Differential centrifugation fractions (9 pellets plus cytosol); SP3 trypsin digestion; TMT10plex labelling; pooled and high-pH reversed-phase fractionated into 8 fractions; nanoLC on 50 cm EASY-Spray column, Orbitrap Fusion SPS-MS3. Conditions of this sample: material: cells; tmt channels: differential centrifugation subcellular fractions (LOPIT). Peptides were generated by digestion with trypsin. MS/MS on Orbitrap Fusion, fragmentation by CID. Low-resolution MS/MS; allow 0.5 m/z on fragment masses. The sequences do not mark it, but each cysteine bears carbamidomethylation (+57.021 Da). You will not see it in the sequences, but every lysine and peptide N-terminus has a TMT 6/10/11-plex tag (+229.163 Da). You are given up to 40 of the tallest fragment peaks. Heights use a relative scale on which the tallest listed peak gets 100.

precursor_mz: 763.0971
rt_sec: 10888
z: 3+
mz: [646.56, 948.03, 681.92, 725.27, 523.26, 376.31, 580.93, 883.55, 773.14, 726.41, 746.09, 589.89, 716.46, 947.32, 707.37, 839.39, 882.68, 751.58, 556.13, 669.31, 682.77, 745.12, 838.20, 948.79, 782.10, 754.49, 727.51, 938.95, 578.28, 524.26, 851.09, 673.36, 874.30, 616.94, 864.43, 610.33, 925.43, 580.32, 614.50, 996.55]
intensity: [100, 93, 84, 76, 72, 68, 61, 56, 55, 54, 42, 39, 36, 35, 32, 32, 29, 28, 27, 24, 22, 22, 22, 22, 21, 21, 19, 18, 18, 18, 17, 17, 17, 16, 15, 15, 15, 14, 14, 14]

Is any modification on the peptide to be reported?
Negative.

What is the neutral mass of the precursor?
2286.269 Da, i.e. (m/z − 1.00728) × 3.

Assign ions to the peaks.
376.31 -> y1; 523.26 -> y2; 610.33 -> y3; 725.27 -> y4; 838.20 -> y5; 925.43 -> y6; 996.55 -> y7; 864.43 -> b5; 589.89 -> b9++; 646.56 -> b10++; 681.92 -> b11++; 782.10 -> b13++; 839.39 -> b14++; 580.93 -> b9-H2O++; 716.46 -> b12-H2O++; 773.14 -> b13-H2O++; 524.26 -> y2 isotope

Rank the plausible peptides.
FSTWIGGSILASLDSFK - very strong

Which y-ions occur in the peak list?
y1, y2, y3, y4, y5, y6 and y7.

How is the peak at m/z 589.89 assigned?
m/z: 589.89 | Ion: b9++ | Description: the first 9 residues (FSTWIGGSI), charge 2+

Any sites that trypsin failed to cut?
The peptide contains none.

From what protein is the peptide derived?
Actin-related protein arp1 (PAPYR_6619, A0ABQ8UKH8), residues 133 to 149.